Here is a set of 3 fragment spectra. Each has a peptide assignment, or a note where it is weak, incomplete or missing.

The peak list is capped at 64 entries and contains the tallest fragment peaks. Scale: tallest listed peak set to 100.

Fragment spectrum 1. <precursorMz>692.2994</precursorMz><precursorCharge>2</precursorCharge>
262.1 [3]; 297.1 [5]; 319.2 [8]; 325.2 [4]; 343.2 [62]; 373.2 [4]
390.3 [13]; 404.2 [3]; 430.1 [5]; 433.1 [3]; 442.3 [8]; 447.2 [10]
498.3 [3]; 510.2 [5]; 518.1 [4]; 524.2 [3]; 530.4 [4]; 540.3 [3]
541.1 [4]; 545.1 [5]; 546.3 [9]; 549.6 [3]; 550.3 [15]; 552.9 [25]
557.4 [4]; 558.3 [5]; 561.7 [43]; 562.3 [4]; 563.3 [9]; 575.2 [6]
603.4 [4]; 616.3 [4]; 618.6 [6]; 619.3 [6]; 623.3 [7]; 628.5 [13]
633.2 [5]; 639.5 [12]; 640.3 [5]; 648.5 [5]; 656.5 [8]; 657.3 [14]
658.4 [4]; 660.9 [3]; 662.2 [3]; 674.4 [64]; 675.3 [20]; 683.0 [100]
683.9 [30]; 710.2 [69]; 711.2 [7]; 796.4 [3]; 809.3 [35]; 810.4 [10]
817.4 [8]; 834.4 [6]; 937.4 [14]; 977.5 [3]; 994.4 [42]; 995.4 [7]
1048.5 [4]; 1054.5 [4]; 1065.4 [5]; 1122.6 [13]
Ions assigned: 319.2 y3 +GSR, 550.3 y5 +C[+57.0215]A, 710.2 y6 +C[+57.0215], 809.3 y7 +V, 937.4 y8 +Q, 994.4 y9 +G, 561.7 y10^2 +Q, 447.2 b4, 575.2 b5 +Q, 674.4 b6 +V, 834.4 b7 +C[+57.0215], 1065.4 b9 +C[+57.0215]A, 552.9 y10-H2O^2, 557.4 b5-H2O, 558.3 b5-NH3, 657.3 b6-NH3, 817.4 b7-NH3, 390.3 y4 or b3, 1122.6 y10 or b10, 683.0 parent-H2O^2, 658.4 b6-NH3 M+1, 675.3 b6 M+1, 711.2 y6 M+1, 810.4 y7 M+1, 995.4 y9 M+1
Candidate: FNQGQVC[+57.0215]C[+57.0215]AGSR (99%)

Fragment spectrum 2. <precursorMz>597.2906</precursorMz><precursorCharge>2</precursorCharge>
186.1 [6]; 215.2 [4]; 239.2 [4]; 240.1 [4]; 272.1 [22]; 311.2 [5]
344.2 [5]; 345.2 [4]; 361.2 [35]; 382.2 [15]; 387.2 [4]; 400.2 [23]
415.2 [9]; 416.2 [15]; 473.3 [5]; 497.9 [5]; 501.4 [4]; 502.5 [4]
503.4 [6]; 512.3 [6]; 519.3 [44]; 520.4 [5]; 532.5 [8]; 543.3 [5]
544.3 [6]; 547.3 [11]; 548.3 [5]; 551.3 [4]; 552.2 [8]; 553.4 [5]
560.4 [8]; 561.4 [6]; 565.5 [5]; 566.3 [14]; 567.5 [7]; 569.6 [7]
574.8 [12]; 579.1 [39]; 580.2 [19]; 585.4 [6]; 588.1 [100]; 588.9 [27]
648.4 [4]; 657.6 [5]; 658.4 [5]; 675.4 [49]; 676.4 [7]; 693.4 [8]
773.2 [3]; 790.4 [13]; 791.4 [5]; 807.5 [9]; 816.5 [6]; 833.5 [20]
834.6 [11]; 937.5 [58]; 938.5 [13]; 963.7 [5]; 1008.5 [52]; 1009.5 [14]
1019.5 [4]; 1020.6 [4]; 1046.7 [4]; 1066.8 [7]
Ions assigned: 361.2 y2 +WR, 547.3 y4 +GE, 675.4 y5 +Q, 790.4 y6 +D, 937.5 y7 +F, 1008.5 y8 +A, 186.1 b1 +[+57.0215]-K, 519.3 b4 +AFD, 833.5 b7 +QGE, 1019.5 b8 +W, 344.2 y2-NH3, 473.3 y3-NH3, 658.4 y5-NH3, 239.2 b2-H2O, 387.2 b3-NH3, 501.4 b4-H2O, 816.5 b7-NH3, 588.1 parent-H2O^2, 520.4 b4 M+1, 548.3 y4 M+1, 791.4 y6 M+1, 834.6 b7 M+1, 938.5 y7 M+1, 1009.5 y8 M+1
Candidate: [+57.0215]-KAFDQGEWR (85%)

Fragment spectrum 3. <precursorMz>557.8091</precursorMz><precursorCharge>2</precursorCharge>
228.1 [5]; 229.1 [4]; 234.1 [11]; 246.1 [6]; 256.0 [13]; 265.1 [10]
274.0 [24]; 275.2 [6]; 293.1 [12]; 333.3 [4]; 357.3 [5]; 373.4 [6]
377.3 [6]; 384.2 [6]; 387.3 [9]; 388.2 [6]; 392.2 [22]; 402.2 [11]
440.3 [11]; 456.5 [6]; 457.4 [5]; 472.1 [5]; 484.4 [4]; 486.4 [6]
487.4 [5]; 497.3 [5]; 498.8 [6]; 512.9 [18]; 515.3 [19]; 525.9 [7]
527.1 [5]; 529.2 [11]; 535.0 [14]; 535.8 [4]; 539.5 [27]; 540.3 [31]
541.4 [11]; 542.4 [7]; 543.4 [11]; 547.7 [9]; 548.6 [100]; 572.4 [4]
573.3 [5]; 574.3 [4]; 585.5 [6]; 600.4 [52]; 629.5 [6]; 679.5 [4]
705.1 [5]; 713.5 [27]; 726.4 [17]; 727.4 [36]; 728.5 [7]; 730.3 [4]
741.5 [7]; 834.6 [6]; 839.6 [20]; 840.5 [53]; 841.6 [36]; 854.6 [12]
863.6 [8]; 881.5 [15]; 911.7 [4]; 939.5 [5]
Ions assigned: 234.1 y2 +SK, 333.3 y3 +V, 543.4 y5 +PL, 600.4 y6 +G, 713.5 y7 +I, 357.3 y7^2, 841.6 y8 +Q, 274.0 b2 +[+57.0215]-DT, 402.2 b3 +Q, 515.3 b4 +I, 572.4 b5 +G, 881.5 b8 +PLV, 384.2 b3-H2O, 497.3 b4-H2O, 863.6 b8-H2O, 246.1 a2, 548.6 parent-H2O^2
Candidate: [+57.0215]-DTQIGPLVSK (60%) / D[+57.0215]TQIGPLVSK (20%)

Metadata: The origin of the sample is Bacillus subtilis subsp. subtilis str. 168. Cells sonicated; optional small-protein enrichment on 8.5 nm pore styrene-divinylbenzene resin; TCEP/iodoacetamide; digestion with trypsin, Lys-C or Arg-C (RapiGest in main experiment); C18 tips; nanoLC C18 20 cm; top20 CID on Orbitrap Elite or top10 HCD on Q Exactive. Recorded for this sample: strain: 168 trp+; material: cells; extract: trypsin digest; method: LTQ Orbitrap Elite, CID. Protein digestion was performed with trypsin. For these spectra the fragmentation method was CID. Fragments were measured at unit resolution, so match them within 0.5 m/z.